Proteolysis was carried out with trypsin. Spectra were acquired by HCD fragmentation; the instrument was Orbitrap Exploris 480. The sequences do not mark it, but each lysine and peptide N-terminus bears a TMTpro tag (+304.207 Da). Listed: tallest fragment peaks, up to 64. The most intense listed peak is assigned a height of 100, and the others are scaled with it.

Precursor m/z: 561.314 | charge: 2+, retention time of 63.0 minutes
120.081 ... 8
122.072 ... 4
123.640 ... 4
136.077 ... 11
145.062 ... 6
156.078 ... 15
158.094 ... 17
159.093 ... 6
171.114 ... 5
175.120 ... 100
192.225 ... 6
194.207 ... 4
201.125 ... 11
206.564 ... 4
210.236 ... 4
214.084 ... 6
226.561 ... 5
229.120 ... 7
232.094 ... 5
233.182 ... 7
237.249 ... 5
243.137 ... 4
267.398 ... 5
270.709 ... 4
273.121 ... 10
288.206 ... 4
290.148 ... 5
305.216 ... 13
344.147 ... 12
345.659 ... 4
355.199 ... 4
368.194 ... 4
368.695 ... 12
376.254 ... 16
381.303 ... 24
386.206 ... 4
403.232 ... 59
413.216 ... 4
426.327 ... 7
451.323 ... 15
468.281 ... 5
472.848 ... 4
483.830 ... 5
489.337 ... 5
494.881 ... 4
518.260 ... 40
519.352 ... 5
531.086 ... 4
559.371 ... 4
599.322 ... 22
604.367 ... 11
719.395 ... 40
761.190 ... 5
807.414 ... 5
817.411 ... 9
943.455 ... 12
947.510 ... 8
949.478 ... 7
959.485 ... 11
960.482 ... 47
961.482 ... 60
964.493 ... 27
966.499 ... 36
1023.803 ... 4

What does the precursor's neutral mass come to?
(m/z − 1.00728) × 2 = 1120.613 Da.

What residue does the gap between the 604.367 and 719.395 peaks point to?
It works out to 115.028, which fits aspartate (D) (residue mass 115.027).

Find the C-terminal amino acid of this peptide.
Arginine, i.e. R.

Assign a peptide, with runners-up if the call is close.
ALDDDIR - 98%

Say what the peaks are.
{"158.094": "y1-NH3", "175.120": "y1", "288.206": "y2", "305.216": "tag ion", "344.147": "int LDD", "376.254": "b1", "386.206": "y3-NH3", "403.232": "y3", "489.337": "b2", "518.260": "y4", "604.367": "b3", "719.395": "b4", "947.510": "b6"}

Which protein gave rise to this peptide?
LIX1-like protein (Lix1l, Q8BQ89), residues 267 to 273.

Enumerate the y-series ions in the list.
y1, y2, y3 and y4.

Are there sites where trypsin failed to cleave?
Missed sites: 0.

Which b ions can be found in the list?
b1, b2, b3, b4 and b6.